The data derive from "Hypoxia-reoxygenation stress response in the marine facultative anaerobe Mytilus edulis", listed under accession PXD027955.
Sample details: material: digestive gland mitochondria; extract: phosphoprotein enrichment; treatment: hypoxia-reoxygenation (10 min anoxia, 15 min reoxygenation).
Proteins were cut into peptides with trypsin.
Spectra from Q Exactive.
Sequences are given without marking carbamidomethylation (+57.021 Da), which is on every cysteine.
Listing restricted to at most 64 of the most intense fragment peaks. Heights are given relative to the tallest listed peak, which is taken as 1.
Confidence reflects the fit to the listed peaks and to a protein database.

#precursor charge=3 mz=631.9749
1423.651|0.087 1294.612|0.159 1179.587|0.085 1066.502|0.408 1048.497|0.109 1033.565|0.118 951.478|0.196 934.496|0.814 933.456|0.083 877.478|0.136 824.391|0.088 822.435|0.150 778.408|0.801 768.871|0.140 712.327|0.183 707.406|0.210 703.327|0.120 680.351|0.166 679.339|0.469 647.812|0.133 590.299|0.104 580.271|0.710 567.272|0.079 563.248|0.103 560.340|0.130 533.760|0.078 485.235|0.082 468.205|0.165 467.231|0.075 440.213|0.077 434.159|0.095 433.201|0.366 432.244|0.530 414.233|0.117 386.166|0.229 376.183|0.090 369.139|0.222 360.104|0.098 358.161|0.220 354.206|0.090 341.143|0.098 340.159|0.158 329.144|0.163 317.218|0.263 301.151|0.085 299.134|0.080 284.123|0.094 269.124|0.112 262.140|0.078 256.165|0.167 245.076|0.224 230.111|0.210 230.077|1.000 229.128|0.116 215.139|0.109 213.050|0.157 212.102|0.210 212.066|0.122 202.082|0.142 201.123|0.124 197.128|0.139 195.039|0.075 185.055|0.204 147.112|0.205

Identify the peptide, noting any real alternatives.
AGTQIEDIDEDFKN[Deamidated]GLK
Confidence: 0.99

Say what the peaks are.
147.112: y1, 212.102: b3-H2O, 230.111: b3, 301.151: int(KN[Deamidated]G), 317.218: y3, 340.159: b4-H2O, 341.143: b4-NH3, 354.206: y6++, 358.161: int(IED), 360.104: int(DED), 414.233: y4-H2O, 432.244: y4, 467.231: y8-H2O++, 533.760: y9++, 560.340: y5, 590.299: y10++, 647.812: y11++, 703.327: y12-H2O++, 707.406: y6, 712.327: y12++, 768.871: y13++, 822.435: y7, 824.391: y14-NH3++, 933.456: y8-H2O, 951.478: y8, 1048.497: y9-H2O, 1066.502: y9, 1179.587: y10, 1294.612: y11, 1423.651: y12